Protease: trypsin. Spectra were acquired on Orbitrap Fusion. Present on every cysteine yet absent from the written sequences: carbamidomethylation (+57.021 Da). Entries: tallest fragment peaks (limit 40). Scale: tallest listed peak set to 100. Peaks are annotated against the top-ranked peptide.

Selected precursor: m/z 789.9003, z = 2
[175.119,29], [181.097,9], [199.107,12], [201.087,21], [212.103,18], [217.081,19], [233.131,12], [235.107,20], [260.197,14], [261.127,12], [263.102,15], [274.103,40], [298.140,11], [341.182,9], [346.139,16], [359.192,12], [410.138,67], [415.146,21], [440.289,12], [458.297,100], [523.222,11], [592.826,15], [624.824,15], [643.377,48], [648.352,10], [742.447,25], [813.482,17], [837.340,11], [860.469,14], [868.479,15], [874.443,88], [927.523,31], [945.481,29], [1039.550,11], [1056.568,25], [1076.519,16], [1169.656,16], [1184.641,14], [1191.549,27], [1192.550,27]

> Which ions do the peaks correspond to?
260.20 -> y2 +IK | 458.30 -> y4 +PT | 643.38 -> y6 +GQ | 742.45 -> y7 +V | 813.48 -> y8 +A | 927.52 -> y9 +N | 1056.57 -> y10 +E | 1169.66 -> y11 +L | 263.10 -> b2 +DF | 410.14 -> b3 +M(ox) | 523.22 -> b4 +L | 837.34 -> b7 +ENA | 440.29 -> y4-H2O | 1039.55 -> y10-NH3 | 346.14 -> b3-CH4SO | 235.11 -> a2 | 181.10 -> internal PT-H2O | 199.11 -> internal PT | 233.13 -> internal M(ox)L-CO | 261.13 -> internal M(ox)L

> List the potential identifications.
DFM(ox)LENAVGQPTIK
Confidence: strong
Other possibilities: nothing close
Likely also present: TDGIDMAPEAVMATR/2 at m/z 789.37, with 175.12 -> y1 | 217.08 -> b2 | 274.10 -> b3 | 648.35 -> y6 | 874.44 -> y8 | 945.48 -> y9 | 1076.52 -> y10 | 1191.55 -> y11